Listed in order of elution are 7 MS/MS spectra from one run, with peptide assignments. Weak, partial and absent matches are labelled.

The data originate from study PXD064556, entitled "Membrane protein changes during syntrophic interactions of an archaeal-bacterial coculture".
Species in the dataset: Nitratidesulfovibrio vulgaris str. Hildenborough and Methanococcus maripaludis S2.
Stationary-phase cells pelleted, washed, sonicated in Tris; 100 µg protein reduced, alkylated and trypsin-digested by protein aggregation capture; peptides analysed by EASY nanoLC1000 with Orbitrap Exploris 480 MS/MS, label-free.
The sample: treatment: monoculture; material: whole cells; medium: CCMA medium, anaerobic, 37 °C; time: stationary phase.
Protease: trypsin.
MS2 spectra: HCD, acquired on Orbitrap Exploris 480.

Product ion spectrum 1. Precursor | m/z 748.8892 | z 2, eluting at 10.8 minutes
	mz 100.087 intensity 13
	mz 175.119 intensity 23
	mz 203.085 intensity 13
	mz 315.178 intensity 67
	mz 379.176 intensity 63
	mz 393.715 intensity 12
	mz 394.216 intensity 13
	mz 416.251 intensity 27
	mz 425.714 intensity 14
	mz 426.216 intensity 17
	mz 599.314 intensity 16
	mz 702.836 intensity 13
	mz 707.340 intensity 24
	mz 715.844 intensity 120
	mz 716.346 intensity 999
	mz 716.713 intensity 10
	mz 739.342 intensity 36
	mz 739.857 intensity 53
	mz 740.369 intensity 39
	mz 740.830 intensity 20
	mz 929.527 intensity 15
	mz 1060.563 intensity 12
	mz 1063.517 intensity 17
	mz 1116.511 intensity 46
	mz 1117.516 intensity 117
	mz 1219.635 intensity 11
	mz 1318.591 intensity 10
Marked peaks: 416.25 y4, 929.53 y8, 1060.56 y9, 599.31 y10^2, 1063.52 b9-18, 740.37 p-17^2
Possible sequences:
  EGIHMFTKHPATK | 90%
Mods: none
Elemental formula: C67H105N19O18S
Theoretical neutral mass: 1495.7606 Da
Precursor error: +2.2 ppm
Bonds covered: 4 of 12
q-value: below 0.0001
Measured neutral mass: 1495.764 Da
Stretches of unproven order: E1-I3, F6-H9, P10-K13

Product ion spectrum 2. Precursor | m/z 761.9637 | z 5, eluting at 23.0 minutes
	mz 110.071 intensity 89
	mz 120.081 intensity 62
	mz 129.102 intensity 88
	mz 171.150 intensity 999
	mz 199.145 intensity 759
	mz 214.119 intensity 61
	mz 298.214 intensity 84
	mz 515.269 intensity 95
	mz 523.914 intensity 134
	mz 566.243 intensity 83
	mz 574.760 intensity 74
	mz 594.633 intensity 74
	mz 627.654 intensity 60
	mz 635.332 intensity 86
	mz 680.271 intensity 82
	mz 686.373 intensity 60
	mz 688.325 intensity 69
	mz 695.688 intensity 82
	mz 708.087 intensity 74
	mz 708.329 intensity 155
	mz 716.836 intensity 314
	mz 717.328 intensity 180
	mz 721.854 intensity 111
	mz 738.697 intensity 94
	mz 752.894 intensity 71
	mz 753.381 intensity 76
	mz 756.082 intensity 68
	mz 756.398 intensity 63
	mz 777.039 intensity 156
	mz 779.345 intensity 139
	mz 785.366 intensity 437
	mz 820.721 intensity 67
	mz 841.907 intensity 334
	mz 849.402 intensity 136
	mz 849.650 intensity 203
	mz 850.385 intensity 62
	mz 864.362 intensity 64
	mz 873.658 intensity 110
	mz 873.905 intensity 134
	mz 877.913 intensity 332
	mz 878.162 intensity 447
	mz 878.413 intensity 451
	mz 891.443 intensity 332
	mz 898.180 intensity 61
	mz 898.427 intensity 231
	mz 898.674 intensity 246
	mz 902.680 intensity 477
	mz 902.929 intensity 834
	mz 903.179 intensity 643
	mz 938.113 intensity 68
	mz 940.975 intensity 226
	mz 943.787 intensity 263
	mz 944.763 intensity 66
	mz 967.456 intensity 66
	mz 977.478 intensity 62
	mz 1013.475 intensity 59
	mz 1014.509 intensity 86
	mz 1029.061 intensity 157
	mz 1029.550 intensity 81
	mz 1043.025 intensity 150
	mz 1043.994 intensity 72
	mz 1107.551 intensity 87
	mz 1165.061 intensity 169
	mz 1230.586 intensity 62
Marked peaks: 635.33 y6, 515.27 y10^2, 688.33 y14^2, 716.84 y15^2, 785.37 y16^2, 523.91 y16^3, 841.91 y17^2, 891.44 y18^2, 594.63 y18^3, 940.98 y19^2, 627.65 y19^3, 1014.51 y20^2, 1043.03 y21^2, 695.69 y21^3, 1107.55 y22^2, 738.70 y22^3, 1165.06 y23^2, 777.04 y23^3, 1230.59 y24^2, 820.72 y24^3, 943.79 y28^3, 967.46 y29^3, 199.15 b2, 298.21 b3, 977.48 b10, 129.10 y1-18, 708.33 y15-17^2, 171.15 a2, 214.12 internal VN, 110.07 imm(H), 120.08 imm(F)
Possible sequences:
  VVVNGNADHAPGNTMDEGFVVIHGSSGDVTGHSMRGGK | 90%
Mods: none
Elemental formula: C158H249N51O55S2
Theoretical neutral mass: 3804.7697 Da
Precursor error: +3.3 ppm
Bonds covered: 17 of 37
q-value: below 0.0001
Measured neutral mass: 3804.782 Da
Stretches of unproven order: N4-H9, P11-T14, S25-D28, V29-H32, S33-K38

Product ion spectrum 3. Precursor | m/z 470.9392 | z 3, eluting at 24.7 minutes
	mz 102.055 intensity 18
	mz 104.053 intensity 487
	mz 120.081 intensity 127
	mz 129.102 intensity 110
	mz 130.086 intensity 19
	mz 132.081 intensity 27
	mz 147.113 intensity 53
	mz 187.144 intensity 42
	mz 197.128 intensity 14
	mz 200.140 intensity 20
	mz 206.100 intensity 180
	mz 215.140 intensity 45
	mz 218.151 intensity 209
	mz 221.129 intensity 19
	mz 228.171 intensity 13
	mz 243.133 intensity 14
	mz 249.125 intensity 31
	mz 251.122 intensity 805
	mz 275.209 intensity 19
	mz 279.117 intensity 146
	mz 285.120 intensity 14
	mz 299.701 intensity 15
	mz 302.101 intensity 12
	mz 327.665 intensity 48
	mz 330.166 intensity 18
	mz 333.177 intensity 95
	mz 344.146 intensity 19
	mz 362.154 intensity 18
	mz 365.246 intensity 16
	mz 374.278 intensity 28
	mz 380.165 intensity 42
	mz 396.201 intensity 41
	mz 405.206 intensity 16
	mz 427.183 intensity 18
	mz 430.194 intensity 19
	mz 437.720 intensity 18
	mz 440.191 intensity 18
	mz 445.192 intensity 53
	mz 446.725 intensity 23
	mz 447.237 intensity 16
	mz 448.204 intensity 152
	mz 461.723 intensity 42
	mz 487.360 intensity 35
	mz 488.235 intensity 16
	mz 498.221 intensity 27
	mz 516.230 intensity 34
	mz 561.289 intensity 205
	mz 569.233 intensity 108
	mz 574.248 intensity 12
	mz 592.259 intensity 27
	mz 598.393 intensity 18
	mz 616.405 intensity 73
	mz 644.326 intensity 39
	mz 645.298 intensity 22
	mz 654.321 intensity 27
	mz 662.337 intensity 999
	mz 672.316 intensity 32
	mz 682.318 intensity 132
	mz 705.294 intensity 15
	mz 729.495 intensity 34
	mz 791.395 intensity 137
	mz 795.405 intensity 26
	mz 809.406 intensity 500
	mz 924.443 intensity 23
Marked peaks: 147.11 y1, 275.21 y2, 374.28 y3, 487.36 y4, 616.41 y5, 729.50 y6, 365.25 y6^2, 440.19 b4, 569.23 b5, 285.12 b5^2, 682.32 b6, 795.41 b7, 924.44 b8, 129.10 y1-18, 130.09 y1-17, 598.39 y5-18, 299.70 y5-18^2, 654.32 a6, 102.06 imm(E)
Possible sequences:
  [Gln->pyro-Glu]-QGDREIIEIVKK | 90%
Mods: cyclisation to pyroglutamate on the N-terminus
Elemental formula: C62H107N17O20
Theoretical neutral mass: 1409.7878 Da
Precursor error: +5.6 ppm
Bonds covered: 8 of 11
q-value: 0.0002
Measured neutral mass: 1409.796 Da
Stretches of unproven order: Q1-R4
Another precursor seems to contribute: MFTLDDAK, 2+, precursor 470.73. Ions: 218.15 y2, 279.12 b2, 333.18 y3, 380.17 b3, 448.20 y4, 561.29 y5, 662.34 y6, 809.41 y7

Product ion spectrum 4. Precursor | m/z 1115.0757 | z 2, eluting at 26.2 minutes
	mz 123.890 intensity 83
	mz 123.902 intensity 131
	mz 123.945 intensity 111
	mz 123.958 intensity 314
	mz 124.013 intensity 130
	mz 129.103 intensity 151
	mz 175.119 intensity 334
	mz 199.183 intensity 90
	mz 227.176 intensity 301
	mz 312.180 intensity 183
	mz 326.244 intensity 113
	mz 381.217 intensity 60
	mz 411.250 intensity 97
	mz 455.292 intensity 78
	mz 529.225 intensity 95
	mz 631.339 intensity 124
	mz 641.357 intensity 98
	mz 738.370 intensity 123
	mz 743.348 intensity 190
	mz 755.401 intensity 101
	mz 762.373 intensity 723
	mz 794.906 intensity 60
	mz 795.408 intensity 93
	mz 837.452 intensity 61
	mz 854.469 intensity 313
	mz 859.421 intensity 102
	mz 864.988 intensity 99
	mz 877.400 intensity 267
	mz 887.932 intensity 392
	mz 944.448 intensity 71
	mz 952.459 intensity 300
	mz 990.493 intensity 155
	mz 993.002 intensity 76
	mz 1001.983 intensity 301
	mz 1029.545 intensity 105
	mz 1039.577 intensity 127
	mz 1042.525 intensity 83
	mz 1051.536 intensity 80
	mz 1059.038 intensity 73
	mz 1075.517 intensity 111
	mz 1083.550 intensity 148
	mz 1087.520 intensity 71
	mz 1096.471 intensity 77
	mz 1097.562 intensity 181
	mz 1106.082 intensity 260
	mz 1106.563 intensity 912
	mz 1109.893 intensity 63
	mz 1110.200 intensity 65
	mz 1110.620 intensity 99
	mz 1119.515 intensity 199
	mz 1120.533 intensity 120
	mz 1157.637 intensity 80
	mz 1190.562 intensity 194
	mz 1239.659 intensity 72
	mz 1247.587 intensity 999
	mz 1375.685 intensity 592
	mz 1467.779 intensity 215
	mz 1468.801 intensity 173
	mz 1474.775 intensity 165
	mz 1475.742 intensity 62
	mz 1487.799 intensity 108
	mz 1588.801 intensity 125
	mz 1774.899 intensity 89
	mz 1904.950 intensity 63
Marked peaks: 175.12 y1, 312.18 y2, 411.25 y3, 631.34 y5, 762.37 y6, 877.40 y7, 990.49 y8, 1119.52 y9, 1190.56 y10, 1247.59 y11, 1375.69 y12, 1474.78 y13, 1588.80 y14, 794.91 y14^2, 859.42 y15^2, 887.93 y16^2, 952.46 y17^2, 1001.98 y18^2, 227.18 b2, 326.24 b3, 455.29 b4, 641.36 b6, 755.40 b7, 854.47 b8, 1039.58 b10, 1110.62 b11, 1239.66 b12, 1467.78 b14, 738.37 b7-17, 199.18 a2, 1106.08 p-18^2, 1106.56 p-17^2, 795.41 y14^2+i
Possible sequences:
  LLVEGENVKGAEIDMGYVHR | 99%
Mods: none
Elemental formula: C97H157N27O31S
Theoretical neutral mass: 2228.1260 Da
Precursor error: +4.9 ppm
Bonds covered: 17 of 19
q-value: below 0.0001
Measured neutral mass: 2228.137 Da
Stretches of unproven order: G16-Y17

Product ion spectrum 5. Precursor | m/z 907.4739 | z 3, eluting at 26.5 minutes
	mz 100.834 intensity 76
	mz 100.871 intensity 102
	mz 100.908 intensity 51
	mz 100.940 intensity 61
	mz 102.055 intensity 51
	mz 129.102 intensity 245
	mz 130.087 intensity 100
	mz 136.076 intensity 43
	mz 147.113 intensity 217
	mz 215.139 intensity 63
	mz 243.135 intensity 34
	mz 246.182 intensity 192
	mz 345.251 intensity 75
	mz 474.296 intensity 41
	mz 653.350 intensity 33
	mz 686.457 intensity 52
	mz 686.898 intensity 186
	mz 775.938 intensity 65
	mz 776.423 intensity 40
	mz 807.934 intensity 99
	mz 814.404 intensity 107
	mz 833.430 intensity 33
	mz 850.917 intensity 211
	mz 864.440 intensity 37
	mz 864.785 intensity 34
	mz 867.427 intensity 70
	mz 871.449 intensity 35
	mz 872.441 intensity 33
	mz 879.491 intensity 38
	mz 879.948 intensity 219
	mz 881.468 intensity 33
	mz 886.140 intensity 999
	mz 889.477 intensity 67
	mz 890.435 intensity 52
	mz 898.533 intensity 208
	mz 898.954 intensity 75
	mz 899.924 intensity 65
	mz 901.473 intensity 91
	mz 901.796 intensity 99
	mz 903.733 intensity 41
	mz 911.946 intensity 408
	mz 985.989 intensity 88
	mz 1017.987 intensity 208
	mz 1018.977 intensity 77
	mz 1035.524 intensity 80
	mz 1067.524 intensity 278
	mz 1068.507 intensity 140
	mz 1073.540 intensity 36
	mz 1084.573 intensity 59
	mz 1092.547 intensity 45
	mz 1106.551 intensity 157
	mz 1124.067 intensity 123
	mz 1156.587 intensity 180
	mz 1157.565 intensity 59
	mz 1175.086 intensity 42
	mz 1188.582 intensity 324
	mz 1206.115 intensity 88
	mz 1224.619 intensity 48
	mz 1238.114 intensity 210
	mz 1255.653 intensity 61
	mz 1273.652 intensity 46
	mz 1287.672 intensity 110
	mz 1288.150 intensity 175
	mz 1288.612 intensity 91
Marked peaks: 147.11 y1, 246.18 y2, 345.25 y3, 474.30 y4, 686.46 y6, 898.53 y8, 807.93 y15^2, 243.14 b2, 1106.55 b9, 911.95 b16^2, 1017.99 b18^2, 1067.52 b19^2, 1124.07 b20^2, 1188.58 b21^2, 1238.11 b22^2, 1287.67 b23^2, 129.10 y1-18, 130.09 y1-17, 775.94 y15-64^2, 1073.54 y19-17^2, 102.06 a1, 215.14 a2, 886.14 p-64^3, 901.47 p-18^3, 901.80 p-17^3, 653.35 internal PDVIEV, 136.08 imm(Y)
Possible sequences:
  EITTIYRNDGVAM[Oxidation]RADPDVIEVVK | 90%
Mods: oxidation on M13
Elemental formula: C117H194N32O40S
Theoretical neutral mass: 2719.3851 Da
Precursor error: +5.4 ppm
Bonds covered: 9 of 23
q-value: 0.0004
Measured neutral mass: 2719.400 Da
Stretches of unproven order: E1-I2, T3-D9, G10-D16, P17-D18

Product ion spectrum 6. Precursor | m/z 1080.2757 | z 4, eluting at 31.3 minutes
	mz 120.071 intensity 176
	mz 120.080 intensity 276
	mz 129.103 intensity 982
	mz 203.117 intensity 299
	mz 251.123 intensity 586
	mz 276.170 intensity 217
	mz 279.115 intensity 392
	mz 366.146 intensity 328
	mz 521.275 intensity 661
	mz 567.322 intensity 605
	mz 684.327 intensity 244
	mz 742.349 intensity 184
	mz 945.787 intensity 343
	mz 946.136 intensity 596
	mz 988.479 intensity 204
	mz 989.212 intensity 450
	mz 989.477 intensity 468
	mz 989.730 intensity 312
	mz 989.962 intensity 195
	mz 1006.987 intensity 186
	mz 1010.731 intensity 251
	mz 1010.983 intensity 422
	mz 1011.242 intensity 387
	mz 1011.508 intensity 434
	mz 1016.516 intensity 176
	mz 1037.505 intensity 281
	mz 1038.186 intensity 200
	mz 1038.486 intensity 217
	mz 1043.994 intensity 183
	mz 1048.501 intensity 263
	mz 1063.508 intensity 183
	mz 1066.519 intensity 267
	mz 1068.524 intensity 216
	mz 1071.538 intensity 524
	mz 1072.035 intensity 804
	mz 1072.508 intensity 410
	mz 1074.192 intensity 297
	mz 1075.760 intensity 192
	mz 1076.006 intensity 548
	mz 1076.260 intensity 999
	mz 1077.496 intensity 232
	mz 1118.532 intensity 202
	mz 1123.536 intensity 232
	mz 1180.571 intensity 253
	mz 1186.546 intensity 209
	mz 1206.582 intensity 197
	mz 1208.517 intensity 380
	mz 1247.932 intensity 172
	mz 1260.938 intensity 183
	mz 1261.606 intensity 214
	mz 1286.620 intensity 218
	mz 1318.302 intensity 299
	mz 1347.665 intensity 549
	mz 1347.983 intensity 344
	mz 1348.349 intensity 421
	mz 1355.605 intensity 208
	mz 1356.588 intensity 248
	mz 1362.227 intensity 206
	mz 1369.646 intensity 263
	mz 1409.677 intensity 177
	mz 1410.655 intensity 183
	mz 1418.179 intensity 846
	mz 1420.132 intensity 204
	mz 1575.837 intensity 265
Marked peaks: 521.28 y4, 684.33 y5, 1123.54 y19^2, 1261.61 y21^2, 1418.18 y24^2, 945.79 y24^3, 988.48 y25^3, 1037.51 y26^3, 1318.30 y34^3, 1010.73 y35^4, 279.12 b2, 366.15 b3, 1208.52 b11, 1355.61 b12, 742.35 b13^2, 1369.65 b24^2, 129.10 y1-18, 1409.68 y24-17^2, 1410.66 b25-17^2, 251.12 a2, 1075.76 p-18^4, 1076.01 p-17^4, 120.08 imm(F), 1010.98 y35^4+i, 1011.24 y35^4+2i, 1076.26 p-17^4+i
Possible sequences:
  FMSPDGKQTTDFKPSEYLDNIGEHVVGHNYVKYPYNK | 90%
Mods: none
Elemental formula: C196H285N49O60S
Theoretical neutral mass: 4317.0477 Da
Precursor error: +6.0 ppm
Bonds covered: 10 of 36
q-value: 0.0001
Measured neutral mass: 4317.074 Da
Stretches of unproven order: F1-M2, P4-D11, P14-E16, Y17-L18, D19-H24, V25-K32, P34-K37

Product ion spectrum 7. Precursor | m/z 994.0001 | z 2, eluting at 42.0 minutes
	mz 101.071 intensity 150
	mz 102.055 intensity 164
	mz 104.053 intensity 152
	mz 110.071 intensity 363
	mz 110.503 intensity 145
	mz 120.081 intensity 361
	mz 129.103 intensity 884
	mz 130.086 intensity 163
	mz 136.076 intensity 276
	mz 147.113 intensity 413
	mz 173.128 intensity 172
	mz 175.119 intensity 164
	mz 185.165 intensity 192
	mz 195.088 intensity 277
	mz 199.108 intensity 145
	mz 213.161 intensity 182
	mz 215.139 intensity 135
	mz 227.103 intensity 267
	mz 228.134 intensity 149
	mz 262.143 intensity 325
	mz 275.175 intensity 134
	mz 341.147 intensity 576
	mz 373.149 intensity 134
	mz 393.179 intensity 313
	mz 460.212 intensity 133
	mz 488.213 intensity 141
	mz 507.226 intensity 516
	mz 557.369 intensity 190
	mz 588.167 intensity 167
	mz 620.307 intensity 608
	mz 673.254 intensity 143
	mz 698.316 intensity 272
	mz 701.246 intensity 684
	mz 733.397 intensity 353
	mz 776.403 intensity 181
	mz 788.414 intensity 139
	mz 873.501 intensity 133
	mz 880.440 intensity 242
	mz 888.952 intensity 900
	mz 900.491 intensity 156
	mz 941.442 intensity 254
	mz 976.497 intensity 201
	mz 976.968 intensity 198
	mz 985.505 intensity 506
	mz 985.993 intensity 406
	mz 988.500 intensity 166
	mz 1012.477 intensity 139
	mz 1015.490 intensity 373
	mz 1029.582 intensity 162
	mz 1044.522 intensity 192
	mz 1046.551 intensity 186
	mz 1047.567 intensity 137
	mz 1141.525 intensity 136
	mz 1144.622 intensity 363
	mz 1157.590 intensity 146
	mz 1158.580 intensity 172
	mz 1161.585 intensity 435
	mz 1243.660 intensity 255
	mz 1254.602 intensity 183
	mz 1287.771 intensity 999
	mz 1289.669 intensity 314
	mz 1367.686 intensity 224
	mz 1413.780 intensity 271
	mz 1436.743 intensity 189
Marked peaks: 147.11 y1, 262.14 y2, 393.18 y3, 507.23 y4, 620.31 y5, 733.40 y6, 1046.55 y9, 1161.59 y10, 1289.67 y11, 1436.74 y12, 888.95 y15^2, 698.32 b6, 941.44 b8, 1012.48 b9, 1141.53 b10, 1254.60 b11, 1367.69 b12, 129.10 y1-18, 130.09 y1-17, 880.44 y15-17^2, 341.15 internal PEN, 488.21 internal PENF, 101.07 imm(Q), 102.06 imm(E), 104.05 imm(M), 120.08 imm(F)
Possible sequences:
  [Gln->pyro-Glu]-QVPENFKDAEIILNMDK | 50%
  [Gln->pyro-Glu]-QVPENFKDAELILNMDK | 50%
These differ only by I and L, which have the same mass.
Measured neutral mass: 1985.986 Da